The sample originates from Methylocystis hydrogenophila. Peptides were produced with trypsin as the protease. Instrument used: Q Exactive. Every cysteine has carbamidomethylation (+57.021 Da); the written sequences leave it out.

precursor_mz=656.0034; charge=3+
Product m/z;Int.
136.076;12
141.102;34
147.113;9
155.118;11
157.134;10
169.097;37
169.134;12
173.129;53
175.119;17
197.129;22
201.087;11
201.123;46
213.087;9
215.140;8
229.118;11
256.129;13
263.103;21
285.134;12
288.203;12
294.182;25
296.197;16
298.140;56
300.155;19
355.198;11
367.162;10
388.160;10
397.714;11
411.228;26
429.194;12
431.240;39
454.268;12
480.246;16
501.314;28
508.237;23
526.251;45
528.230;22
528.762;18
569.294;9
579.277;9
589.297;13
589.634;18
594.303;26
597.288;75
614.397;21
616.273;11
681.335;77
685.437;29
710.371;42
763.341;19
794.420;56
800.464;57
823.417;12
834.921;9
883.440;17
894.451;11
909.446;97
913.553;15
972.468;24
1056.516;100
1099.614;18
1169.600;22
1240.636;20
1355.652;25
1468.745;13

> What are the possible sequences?
* LSPAELDALFDLSYHFK (secure, 99%)

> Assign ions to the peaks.
y1 = 147.113, y2 = 294.182, y3 = 431.240, y4 = 594.303, y5 = 681.335, y6 = 794.420, y6²⁺ = 397.714, y7 = 909.446, y8 = 1056.516, y8²⁺ = 528.762, y9 = 1169.600, y10 = 1240.636, y11 = 1355.652, y12 = 1468.745, y14²⁺ = 834.921, y15²⁺ = 883.440, y15³⁺ = 589.297, b2 = 201.123, b5-H2O = 480.246, a2 = 173.129, internal PA-CO = 141.102, internal PA = 169.097, internal AE = 201.087, internal LD = 229.118, internal SPA = 256.129, internal FD = 263.103, internal HF = 285.134, internal PAE = 298.140, internal LDA = 300.155, internal SYH = 388.160, internal PAELD = 526.251, internal PAELDA = 597.288, Y immonium = 136.076, y15³⁺ 13C = 589.634